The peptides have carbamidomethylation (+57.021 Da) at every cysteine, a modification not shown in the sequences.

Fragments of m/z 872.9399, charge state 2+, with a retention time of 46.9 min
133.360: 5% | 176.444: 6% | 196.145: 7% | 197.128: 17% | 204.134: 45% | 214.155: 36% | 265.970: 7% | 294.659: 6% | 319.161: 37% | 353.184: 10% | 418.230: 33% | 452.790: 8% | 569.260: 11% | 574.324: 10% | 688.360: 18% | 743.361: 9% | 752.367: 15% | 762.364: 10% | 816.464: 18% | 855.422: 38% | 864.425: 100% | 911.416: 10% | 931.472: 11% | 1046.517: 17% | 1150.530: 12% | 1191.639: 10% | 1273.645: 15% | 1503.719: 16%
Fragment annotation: 204.134 (y2 +GK), 319.161 (y3 +D), 418.230 (y4 +V), 574.324 (y6 +GV), 688.360 (y7 +N), 816.464 (y8 +K), 931.472 (y9 +D), 1046.517 (y10 +D), 1273.645 (y12 +NL), 1503.719 (y14 +ET), 752.367 (y14++), 743.361 (y14-H2O++), 353.184 (b3-H2O), 569.260 (b5-NH3), 911.416 (b8-H2O), 762.364 (b14-H2O++), 214.155 (a2), 864.425 (prec-NH3++)
Best candidate: QIETNLDDKNGVVDGK (confidence 99%)
Mods: none | Calculated mass: 1743.8639 Da | Mass error: +0.8 ppm | Intensity explained: 78% | Backbone bonds with an ion: 10 of 15 | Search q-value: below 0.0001 | Protein: Up-regulated in Daf-2 domain-containing protein (pud-2.1, G5EBF3) | Order not fixed by the main ion series: Q1-I2, E3-T4, N5-L6, G11-V12, G15-K16

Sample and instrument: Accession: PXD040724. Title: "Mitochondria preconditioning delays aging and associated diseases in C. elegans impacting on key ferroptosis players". Sampled organism(s): Caenorhabditis elegans. Sample details: material: whole worms; extract: tryptic digest of worm lysate. Proteolysis was carried out with trypsin. The peptides were measured on Q Exactive.